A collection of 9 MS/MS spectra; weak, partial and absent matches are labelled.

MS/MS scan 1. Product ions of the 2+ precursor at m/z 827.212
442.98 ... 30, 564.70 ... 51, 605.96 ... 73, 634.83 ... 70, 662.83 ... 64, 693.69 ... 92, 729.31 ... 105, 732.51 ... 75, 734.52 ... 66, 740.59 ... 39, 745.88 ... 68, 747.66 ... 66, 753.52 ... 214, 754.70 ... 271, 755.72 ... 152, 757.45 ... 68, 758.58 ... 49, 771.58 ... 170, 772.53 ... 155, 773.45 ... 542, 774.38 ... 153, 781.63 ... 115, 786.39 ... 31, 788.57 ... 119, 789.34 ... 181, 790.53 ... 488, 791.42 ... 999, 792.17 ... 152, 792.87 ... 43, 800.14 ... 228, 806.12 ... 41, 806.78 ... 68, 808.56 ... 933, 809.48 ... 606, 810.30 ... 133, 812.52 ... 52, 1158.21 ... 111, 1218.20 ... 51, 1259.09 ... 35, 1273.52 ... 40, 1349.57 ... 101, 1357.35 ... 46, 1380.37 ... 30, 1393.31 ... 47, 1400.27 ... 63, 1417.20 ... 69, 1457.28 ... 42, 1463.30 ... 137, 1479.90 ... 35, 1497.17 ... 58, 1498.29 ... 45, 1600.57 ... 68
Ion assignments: -
Likeliest peptide: unknown
Measured neutral mass: 1652.409 Da

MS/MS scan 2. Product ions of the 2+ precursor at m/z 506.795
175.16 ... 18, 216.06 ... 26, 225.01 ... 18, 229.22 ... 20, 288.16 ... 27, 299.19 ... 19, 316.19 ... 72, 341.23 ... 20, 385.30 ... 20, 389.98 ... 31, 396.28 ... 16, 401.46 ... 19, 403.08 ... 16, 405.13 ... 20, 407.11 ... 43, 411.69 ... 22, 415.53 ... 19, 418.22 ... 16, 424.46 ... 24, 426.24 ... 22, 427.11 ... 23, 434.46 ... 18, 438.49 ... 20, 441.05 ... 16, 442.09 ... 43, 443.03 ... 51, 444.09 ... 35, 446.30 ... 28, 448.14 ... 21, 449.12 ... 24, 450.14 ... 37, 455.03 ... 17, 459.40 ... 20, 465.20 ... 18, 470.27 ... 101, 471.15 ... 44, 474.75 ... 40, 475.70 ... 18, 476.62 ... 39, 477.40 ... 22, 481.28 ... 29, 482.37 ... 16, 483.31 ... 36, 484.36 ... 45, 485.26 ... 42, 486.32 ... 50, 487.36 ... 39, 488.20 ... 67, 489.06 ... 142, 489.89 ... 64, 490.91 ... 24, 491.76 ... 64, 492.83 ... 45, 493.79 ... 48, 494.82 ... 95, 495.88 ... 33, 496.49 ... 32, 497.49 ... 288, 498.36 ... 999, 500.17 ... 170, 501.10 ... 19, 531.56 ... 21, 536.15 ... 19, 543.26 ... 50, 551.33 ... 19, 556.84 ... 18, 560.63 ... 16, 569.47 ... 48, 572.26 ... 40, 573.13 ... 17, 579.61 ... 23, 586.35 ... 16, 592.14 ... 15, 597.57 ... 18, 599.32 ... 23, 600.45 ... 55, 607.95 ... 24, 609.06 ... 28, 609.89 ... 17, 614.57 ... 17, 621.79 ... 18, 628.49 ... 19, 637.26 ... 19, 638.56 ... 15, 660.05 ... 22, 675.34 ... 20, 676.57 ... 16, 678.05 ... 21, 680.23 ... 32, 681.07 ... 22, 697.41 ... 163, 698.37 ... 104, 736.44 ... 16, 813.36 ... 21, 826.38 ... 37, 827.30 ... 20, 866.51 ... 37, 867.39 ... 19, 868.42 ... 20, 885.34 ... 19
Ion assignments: -
Likeliest peptide: none found
Measured neutral mass: 1011.575 Da

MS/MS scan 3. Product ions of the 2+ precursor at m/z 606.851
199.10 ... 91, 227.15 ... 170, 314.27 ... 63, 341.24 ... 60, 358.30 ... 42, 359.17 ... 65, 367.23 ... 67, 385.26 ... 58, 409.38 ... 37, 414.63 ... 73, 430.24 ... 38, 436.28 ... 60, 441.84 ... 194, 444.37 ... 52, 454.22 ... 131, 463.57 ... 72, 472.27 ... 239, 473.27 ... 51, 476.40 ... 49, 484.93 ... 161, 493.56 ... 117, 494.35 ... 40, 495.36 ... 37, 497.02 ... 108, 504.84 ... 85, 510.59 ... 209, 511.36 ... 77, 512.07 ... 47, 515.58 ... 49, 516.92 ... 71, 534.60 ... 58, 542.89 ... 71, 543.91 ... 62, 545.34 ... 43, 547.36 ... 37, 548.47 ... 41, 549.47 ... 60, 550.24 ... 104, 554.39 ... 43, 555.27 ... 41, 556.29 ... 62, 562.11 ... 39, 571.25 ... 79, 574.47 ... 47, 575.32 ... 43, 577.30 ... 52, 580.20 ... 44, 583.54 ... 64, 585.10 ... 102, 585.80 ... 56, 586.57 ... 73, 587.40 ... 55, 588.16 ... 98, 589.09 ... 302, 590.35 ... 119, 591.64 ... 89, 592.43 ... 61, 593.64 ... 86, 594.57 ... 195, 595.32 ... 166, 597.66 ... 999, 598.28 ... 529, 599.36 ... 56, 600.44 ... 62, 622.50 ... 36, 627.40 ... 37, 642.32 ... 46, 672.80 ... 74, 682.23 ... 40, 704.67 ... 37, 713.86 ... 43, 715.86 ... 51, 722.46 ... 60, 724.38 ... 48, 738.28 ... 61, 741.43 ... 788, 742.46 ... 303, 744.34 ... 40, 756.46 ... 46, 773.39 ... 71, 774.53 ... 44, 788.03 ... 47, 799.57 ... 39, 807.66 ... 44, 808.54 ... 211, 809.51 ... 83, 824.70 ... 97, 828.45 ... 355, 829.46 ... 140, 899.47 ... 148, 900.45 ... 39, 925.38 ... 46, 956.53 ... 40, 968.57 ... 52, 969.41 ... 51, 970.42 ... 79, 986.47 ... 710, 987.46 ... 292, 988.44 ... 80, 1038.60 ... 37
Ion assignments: -
Likeliest peptide: no peptide assigned
Measured neutral mass: 1211.687 Da

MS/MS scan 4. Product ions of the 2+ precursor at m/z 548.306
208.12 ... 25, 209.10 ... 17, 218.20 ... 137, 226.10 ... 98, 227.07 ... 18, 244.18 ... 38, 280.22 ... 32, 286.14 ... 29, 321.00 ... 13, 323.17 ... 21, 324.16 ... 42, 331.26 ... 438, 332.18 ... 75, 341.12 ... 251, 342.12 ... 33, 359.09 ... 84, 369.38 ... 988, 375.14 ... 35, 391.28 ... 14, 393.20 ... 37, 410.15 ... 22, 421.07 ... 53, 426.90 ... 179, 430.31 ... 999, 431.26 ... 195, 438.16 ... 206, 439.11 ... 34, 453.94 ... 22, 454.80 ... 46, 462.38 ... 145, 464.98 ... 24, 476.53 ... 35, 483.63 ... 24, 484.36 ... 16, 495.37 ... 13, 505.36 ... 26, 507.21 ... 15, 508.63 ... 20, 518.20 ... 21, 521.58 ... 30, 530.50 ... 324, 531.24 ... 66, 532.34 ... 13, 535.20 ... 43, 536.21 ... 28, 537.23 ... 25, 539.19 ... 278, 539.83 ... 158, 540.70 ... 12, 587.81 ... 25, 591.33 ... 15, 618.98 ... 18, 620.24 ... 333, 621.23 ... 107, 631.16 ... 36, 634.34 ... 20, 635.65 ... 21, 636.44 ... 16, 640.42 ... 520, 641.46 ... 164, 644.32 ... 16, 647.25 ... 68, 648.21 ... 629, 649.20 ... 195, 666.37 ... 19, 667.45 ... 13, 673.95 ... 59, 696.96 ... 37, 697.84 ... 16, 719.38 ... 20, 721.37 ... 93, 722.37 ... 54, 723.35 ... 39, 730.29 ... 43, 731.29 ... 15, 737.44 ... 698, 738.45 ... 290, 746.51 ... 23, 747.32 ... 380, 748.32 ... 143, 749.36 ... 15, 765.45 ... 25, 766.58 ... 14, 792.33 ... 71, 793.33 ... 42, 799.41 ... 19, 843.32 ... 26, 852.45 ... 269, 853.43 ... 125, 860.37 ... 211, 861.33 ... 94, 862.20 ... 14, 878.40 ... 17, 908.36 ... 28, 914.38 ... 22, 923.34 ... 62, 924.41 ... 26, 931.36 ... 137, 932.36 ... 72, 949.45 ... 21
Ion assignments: 218.20 y_2 | 331.26 y_3 | 430.31 y_4 | 640.42 y_6 | 737.44 y_7 | 369.38 y_7^2+ | 852.45 y_8 | 426.90 y_8^2+ | 244.18 b_2 | 359.09 b_3 | 765.45 b_7 | 949.45 b_9 | 226.10 b_2-H2O | 341.12 b_3-H2O | 438.16 b_4-H2O | 535.20 b_5-H2O | 648.21 b_6-H2O | 747.32 b_7-H2O | 860.37 b_8-H2O | 539.19 prec-H2O^2+ | 431.26 y_4 isotope | 641.46 y_6 isotope | 649.20 b_6-H2O isotope | 738.45 y_7 isotope | 766.58 b_7 isotope | 853.43 y_8 isotope | 861.33 b_8-H2O isotope
Likeliest peptide: ENDPPIVLAK
How sure: very high, 99%
Alternative assignments: n/a
Intensity explained: 69%; Cleavages seen: 7 of 9; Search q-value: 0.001; Measured neutral mass: 1094.597 Da

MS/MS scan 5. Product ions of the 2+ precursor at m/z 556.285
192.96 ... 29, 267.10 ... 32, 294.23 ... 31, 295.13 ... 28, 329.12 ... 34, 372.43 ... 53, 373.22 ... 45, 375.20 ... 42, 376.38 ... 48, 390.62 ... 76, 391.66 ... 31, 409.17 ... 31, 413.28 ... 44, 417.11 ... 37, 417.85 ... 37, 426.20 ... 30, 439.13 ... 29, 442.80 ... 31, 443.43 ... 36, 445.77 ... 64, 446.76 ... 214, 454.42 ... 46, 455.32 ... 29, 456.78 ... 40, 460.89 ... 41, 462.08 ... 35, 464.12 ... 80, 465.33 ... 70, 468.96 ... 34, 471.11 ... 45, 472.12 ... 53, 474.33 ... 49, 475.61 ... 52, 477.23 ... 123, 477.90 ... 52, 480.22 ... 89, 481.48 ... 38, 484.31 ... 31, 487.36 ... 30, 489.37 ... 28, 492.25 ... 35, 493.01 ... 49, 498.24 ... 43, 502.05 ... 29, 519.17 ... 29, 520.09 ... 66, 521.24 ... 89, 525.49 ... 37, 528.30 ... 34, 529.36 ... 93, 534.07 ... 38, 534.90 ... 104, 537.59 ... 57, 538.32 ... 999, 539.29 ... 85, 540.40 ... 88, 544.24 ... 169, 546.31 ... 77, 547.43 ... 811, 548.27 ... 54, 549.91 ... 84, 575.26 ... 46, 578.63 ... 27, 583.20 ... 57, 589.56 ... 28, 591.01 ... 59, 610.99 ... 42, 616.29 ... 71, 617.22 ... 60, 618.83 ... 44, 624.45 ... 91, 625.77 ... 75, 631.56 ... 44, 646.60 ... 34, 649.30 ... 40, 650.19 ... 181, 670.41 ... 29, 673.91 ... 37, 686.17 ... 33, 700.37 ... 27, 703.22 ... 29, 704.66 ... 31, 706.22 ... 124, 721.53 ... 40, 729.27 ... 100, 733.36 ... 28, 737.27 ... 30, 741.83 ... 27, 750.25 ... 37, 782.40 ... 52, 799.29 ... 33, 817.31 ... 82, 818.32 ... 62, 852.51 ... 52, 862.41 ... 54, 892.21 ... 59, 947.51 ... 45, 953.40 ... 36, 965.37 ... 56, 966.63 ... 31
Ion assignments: 953.40 y_8 | 477.23 y_8^2+ | 375.20 b_4 | 965.37 b_9 | 472.12 b_5-NH3 | 947.51 b_9-H2O | 547.43 prec-H2O^2+
Likeliest peptide: GTTDNSYIIK
How sure: low, 55%
Alternative assignments: other, low, 45%
Measured neutral mass: 1110.555 Da

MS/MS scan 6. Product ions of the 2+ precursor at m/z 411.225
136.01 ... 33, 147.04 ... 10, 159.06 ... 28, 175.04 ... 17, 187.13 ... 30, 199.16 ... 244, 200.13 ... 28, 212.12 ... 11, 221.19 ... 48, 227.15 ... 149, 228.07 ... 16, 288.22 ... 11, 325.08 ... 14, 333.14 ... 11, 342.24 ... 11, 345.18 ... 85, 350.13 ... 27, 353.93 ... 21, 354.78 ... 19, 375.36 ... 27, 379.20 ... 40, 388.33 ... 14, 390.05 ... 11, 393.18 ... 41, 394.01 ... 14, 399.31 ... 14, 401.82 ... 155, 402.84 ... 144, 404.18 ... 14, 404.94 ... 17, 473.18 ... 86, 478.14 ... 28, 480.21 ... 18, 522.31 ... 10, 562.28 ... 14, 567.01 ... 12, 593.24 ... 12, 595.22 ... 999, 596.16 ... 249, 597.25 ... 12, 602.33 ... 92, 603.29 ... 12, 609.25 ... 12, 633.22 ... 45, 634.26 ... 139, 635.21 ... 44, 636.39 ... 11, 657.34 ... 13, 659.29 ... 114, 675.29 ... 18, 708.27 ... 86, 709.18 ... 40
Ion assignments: -
Likeliest peptide: unknown
Measured neutral mass: 820.435 Da

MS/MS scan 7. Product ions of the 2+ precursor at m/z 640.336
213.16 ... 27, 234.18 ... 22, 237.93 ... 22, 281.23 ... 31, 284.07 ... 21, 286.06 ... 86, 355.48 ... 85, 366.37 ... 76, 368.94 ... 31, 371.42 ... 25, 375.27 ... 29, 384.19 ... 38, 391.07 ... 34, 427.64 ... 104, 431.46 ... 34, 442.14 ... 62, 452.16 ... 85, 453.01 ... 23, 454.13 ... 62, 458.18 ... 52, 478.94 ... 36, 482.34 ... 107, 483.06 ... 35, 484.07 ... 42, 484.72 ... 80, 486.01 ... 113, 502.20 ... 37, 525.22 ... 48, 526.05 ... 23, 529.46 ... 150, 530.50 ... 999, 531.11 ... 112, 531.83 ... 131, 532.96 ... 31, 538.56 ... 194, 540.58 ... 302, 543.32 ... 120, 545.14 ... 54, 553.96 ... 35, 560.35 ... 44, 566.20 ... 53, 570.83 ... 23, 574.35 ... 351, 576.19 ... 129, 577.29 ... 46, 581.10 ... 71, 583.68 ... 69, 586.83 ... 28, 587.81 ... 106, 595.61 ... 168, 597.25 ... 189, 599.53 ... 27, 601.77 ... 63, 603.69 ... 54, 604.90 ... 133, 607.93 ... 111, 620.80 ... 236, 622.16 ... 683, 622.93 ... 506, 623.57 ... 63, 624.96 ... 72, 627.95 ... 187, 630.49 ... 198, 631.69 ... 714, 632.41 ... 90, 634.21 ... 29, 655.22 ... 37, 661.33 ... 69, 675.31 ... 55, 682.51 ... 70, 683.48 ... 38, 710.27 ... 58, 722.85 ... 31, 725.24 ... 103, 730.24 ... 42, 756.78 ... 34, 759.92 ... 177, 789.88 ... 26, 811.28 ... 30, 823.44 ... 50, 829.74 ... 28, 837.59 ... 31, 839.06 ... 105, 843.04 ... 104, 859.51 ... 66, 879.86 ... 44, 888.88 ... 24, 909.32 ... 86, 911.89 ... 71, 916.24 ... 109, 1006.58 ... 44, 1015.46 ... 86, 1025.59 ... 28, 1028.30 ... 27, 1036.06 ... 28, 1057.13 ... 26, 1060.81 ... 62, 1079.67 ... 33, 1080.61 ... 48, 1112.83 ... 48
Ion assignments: 371.42 y_3 | 597.25 y_5 | 725.24 y_6 | 427.64 y_7^2+ | 1079.67 y_10 | 540.58 y_10^2+ | 576.19 y_11^2+ | 909.32 b_9 | 1006.58 b_10 | 482.34 y_4-H2O | 631.69 prec-H2O^2+
Likeliest peptide: EAPAGEKPEPVR
How sure: moderate, 70%
Alternative assignments: other, very low, 30%
Measured neutral mass: 1278.657 Da

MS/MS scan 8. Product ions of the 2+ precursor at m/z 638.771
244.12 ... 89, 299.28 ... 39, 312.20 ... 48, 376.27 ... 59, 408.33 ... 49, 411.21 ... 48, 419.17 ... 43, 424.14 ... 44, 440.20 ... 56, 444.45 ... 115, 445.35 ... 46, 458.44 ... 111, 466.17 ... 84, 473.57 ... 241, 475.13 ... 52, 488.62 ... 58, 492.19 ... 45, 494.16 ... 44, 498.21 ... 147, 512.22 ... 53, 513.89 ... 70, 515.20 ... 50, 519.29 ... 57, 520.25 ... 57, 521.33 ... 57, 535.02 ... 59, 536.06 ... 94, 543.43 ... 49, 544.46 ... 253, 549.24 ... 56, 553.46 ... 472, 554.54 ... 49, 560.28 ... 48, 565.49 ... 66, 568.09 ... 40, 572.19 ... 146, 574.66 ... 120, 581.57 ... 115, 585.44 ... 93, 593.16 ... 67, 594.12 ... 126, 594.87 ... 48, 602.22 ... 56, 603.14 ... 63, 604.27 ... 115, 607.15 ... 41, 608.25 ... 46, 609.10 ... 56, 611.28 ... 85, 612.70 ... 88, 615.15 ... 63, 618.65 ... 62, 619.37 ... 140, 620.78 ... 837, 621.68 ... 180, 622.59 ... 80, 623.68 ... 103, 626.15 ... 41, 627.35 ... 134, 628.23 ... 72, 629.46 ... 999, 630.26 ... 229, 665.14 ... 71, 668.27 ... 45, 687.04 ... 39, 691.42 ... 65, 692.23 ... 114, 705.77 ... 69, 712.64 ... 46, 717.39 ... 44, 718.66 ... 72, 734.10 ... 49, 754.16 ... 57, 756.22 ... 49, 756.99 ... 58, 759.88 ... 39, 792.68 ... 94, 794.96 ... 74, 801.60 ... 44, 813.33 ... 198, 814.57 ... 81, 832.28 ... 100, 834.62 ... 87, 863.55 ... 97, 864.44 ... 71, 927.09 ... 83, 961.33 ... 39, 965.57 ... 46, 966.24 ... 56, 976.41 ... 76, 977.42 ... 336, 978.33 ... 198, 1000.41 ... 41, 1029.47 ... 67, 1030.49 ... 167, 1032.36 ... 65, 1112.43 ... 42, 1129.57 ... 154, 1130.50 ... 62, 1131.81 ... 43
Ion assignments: 312.20 y_2 | 498.21 y_3 | 627.35 y_4 | 756.22 y_5 | 813.33 y_6 | 976.41 y_7 | 553.46 y_8^2+ | 629.46 prec-H2O^2+ | 628.23 y_4 isotope
Likeliest peptide: GGGEYGEEWHR
How sure: high, 95%
Alternative assignments: n/a
Intensity explained: 21%; Cleavages seen: 7 of 10; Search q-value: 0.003; Measured neutral mass: 1275.527 Da

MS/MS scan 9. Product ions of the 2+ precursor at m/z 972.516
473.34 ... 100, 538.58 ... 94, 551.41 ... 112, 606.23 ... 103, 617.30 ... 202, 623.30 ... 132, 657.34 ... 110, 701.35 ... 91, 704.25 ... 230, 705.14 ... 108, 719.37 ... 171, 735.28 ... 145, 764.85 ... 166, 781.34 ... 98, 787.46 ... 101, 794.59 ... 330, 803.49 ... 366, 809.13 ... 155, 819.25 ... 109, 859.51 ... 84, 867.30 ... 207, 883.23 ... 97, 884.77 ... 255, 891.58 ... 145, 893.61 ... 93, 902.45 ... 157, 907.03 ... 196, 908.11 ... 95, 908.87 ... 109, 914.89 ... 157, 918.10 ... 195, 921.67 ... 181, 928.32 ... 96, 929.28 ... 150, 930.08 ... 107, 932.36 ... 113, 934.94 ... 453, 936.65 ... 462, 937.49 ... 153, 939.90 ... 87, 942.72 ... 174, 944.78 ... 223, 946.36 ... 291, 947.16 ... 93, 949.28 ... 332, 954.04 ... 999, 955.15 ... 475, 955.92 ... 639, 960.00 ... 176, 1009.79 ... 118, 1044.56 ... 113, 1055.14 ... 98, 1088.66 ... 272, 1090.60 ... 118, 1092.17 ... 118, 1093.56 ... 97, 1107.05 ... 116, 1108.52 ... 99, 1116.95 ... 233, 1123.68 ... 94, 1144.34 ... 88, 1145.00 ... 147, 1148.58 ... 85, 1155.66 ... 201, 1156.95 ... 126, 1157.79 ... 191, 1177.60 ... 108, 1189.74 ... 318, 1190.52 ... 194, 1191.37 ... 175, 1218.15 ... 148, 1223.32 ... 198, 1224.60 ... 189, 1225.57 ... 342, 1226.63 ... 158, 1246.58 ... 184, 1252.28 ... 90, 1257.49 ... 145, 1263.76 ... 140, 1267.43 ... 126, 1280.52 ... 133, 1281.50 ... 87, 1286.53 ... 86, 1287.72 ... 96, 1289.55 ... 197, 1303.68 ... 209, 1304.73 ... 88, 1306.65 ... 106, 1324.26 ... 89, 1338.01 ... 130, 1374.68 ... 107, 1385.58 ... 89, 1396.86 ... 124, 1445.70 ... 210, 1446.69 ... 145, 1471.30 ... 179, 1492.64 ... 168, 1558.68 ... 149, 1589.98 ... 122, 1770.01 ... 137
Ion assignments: 473.34 y_4 | 617.30 y_6 | 704.25 y_7 | 803.49 y_8 | 902.45 y_9 | 1088.66 y_10 | 1189.74 y_11 | 1303.68 y_12 | 1374.68 y_13 | 1445.70 y_14 | 623.30 b_7-H2O | 1123.68 b_11-H2O | 705.14 y_7 isotope | 1304.73 y_12 isotope | 1446.69 y_14 isotope
Likeliest peptide: VQASIAANTWVVSGSPQTK
How sure: high, 90%
Alternative assignments: n/a
Intensity explained: 16%; Cleavages seen: 10 of 18; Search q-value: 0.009; Measured neutral mass: 1943.017 Da

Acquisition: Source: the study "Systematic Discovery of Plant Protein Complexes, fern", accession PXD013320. The sample material stems from Ceratopteris richardii. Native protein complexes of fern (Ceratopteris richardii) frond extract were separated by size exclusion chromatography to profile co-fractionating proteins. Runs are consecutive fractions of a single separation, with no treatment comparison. Peptides were produced with trypsin as the protease. The instrument was Orbitrap Fusion. Low-resolution MS/MS; allow 0.5 m/z on fragment masses.